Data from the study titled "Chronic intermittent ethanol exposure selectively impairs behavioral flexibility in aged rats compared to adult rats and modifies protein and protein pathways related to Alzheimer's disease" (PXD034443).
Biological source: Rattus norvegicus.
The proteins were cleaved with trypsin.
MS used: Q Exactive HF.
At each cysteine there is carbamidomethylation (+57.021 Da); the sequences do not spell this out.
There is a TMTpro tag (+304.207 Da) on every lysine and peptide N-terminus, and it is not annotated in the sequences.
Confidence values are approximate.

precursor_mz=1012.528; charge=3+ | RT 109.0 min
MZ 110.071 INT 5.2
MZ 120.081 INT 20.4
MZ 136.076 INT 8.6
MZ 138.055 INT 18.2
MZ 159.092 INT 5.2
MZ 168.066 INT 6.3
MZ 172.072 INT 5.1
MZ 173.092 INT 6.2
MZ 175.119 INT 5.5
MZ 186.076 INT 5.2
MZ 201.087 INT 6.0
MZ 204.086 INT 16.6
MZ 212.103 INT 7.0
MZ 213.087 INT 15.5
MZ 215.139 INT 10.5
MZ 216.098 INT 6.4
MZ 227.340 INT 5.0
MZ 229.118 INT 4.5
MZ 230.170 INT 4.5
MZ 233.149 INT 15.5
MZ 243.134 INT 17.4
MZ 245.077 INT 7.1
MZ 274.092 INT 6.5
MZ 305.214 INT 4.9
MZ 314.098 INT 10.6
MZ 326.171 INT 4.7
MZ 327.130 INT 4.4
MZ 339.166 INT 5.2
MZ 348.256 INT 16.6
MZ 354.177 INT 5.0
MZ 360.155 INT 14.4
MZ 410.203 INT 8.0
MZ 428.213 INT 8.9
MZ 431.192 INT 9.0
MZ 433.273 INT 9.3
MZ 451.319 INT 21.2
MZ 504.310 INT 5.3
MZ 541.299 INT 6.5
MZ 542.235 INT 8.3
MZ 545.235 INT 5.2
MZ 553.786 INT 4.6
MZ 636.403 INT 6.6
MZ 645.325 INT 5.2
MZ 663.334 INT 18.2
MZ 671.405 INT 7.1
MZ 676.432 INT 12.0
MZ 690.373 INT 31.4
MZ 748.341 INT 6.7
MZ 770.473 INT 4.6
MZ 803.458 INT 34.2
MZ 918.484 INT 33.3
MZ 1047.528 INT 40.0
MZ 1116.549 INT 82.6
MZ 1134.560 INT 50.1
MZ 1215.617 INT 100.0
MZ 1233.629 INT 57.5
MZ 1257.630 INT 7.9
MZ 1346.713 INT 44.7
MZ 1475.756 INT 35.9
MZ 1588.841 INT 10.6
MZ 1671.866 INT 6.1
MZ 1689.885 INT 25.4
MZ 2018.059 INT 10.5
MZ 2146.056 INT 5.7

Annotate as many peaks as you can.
{"233.149": "y2 +TL", "663.334": "y6", "433.273": "b1 +Q", "504.310": "b2 +A", "690.373": "b4 +GE", "803.458": "b5 +L", "918.484": "b6 +D", "1047.528": "b7 +E", "1134.560": "b8 +S", "1233.629": "b9 +V", "1346.713": "b10 +L", "1475.756": "b11 +E", "1588.841": "b12 +L", "1689.885": "b13 +T", "2018.059": "b16 +SQI", "215.139": "y2-H2O", "645.325": "y6-H2O", "1116.549": "b8-H2O", "1215.617": "b9-H2O", "1671.866": "b13-H2O", "173.092": "AT internal", "212.103": "NP internal", "213.087": "PD internal", "216.098": "SQ internal", "229.118": "LD internal", "243.134": "EL internal", "245.077": "DE internal", "327.130": "NPD internal", "360.155": "PDF internal", "431.192": "PDFA internal", "120.081": "immonium F", "305.214": "tag ion"}

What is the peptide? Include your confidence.
QAGELDESVLELTSQILGANPDFATL [99%]

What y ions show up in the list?
y2 and y6.

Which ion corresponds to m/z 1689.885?
What appears at m/z 1689.885 is b13, namely the first 13 residues (QAGELDESVLELT), charge 1+.